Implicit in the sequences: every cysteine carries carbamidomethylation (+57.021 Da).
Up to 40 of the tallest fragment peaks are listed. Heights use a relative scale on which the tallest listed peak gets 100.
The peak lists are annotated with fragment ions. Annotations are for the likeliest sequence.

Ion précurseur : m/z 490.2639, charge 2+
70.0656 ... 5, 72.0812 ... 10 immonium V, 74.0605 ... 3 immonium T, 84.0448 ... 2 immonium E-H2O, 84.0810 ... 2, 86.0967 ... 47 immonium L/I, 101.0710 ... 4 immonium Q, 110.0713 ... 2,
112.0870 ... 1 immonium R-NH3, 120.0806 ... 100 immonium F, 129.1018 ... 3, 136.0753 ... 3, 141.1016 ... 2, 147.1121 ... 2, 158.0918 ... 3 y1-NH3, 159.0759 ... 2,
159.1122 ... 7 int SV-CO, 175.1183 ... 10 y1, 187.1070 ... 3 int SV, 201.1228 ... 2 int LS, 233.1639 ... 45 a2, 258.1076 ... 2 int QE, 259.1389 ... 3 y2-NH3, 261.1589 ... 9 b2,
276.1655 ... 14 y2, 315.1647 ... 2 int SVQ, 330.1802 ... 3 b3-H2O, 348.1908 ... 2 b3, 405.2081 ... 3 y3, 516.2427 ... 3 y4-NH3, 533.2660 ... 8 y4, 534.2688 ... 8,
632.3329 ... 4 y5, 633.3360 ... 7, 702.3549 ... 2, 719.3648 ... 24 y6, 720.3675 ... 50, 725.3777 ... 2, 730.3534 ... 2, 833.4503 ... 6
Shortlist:
1) FLSVQETR (prob. 99%)
Calculated mass: 978.5134 Da
Explained intensity: 77%
Bonds covered: 6 of 7
Neutral mass: 978.513 Da
Residues the ladder does not order: F1-L2

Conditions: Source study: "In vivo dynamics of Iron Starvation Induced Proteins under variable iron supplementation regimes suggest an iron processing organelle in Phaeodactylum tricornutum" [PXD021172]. This one is from Phaeodactylum tricornutum. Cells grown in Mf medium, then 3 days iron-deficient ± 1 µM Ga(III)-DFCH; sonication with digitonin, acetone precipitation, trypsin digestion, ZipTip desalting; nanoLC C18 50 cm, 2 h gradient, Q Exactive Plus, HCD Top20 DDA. The proteins underwent trypsin digestion. Note that the instrument was Q Exactive Plus.